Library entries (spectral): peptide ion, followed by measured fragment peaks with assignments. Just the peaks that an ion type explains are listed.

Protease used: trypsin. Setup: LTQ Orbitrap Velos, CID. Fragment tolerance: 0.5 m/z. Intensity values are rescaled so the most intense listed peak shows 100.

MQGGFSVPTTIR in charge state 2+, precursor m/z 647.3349
260.0|8 = b2
371.3|12 = y3-H2O
521.3|8 = b5
581.7|11 = y11++
587.4|100 = y5
588.4|9 = y5 13C
608.3|5 = b6
638.0|77 = prec-H2O++
686.5|17 = y6
689.3|13 = b7-H2O
707.3|28 = b7
708.3|9 = b7 13C
773.5|43 = y7
774.6|5 = y7 13C
920.6|11 = y8
921.6|6 = y8 13C
977.6|8 = y9
1034.6|69 = y10
1035.6|19 = y10 13C
Est. probability: 0.99

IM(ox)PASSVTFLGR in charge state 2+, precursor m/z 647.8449
261.1|9 = b2
517.9|17 = y10++
591.4|4 = y11++
593.4|3 = y5
638.9|6 = prec-H2O++
702.4|2 = b7
779.4|3 = y7
866.5|4 = y8
1016.6|2 = y10-H2O
1034.6|100 = y10
1035.6|22 = y10 13C
Est. probability: 0.99

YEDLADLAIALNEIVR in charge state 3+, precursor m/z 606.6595
175.1|5 = y1
274.2|19 = y2
387.3|16 = y3
407.7|9 = y7++
446.1|10 = b8++
464.6|25 = y8++
502.9|70 = b9++
516.3|11 = y4
517.3|5 = y4 13C
538.4|100 = b10++
592.4|4 = b5
595.0|57 = b11++
613.5|11 = y5-NH3
614.5|4 = y5-NH3 13C
630.4|61 = y5
631.5|19 = y5 13C
707.4|9 = b6
716.6|32 = b13++
725.5|5 = y6-H2O
726.4|12 = y6-NH3
727.5|6 = y6-NH3 13C
743.5|52 = y6
744.5|20 = y6 13C
754.7|7 = y14-H2O++
763.7|4 = y14++
773.2|54 = b14++
797.6|12 = y7-NH3
814.5|45 = y7
815.5|13 = y7 13C
820.4|12 = b7
822.7|50 = b15++
891.5|59 = b8
892.5|20 = b8 13C
927.7|8 = y8
1004.6|28 = b9
1005.6|13 = b9 13C
1075.7|26 = b10
1076.7|18 = b10 13C
1431.8|8 = b13
1432.8|6 = b13 13C
Est. probability: 0.99

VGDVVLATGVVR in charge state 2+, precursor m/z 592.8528
272.1|12 = b3
274.2|6 = y2
343.2|14 = a4
371.1|26 = b4
373.2|9 = y3
430.3|44 = y4
442.3|9 = a5
470.2|42 = b5
531.4|42 = y5
532.4|4 = y5 13C
555.4|9 = a6
565.3|8 = b6-H2O
602.4|61 = y6
603.5|7 = y6 13C
654.4|28 = b7
697.5|7 = y7-H2O
715.5|100 = y7
716.5|8 = y7 13C
737.5|19 = b8-H2O
755.4|16 = b8
794.5|5 = b9-H2O
812.4|6 = b9
814.6|58 = y8
815.5|7 = y8 13C
911.5|9 = b10
913.5|6 = y9
Est. probability: 0.99